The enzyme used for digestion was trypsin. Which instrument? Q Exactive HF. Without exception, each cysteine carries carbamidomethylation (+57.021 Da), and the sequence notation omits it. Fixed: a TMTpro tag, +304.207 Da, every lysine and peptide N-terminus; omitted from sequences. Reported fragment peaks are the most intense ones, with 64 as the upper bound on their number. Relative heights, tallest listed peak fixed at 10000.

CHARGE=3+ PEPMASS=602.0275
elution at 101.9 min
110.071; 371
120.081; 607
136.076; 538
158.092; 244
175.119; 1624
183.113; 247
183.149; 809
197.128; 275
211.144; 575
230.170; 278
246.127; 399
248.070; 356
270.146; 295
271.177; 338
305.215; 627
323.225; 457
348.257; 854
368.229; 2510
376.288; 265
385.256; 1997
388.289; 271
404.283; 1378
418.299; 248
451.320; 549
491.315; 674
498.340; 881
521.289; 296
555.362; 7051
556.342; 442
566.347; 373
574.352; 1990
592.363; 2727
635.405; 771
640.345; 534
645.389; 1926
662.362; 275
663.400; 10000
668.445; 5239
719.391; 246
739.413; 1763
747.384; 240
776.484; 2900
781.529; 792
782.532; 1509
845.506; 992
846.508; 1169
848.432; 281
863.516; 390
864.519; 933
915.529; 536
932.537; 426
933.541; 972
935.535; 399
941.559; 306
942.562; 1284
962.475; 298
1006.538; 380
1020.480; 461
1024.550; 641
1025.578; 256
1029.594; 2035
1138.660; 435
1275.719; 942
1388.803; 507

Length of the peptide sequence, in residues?
Length: 14 residues.

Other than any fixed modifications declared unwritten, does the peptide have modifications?
No modifications to list.

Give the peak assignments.
mz,ion
175.119,y(1) +R
385.256,y(3) +PL
498.340,y(4) +L
555.362,y(5) +G
668.445,y(6) +L
781.529,y(7) +L
941.559,y(8) +C
404.283,b(1) +V
491.315,b(2) +S
592.363,b(3) +T
663.400,b(4) +A
776.484,b(5) +L
863.516,b(6) +S
158.092,y(1)-NH3
271.177,y(2)-NH3
368.229,y(3)-NH3
574.352,b(3)-H2O
645.389,b(4)-H2O
845.506,b(6)-H2O
376.288,a(1)
635.405,a(4)
183.149,internal LP-CO
211.144,internal LP
248.070,internal SC
305.215,whole tag

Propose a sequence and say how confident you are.
VSTALSCLLGLPLR (0.99)

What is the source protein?
RNA 3'-terminal phosphate cyclase (Rtca, A0A8I6AF49), residues 22 to 35.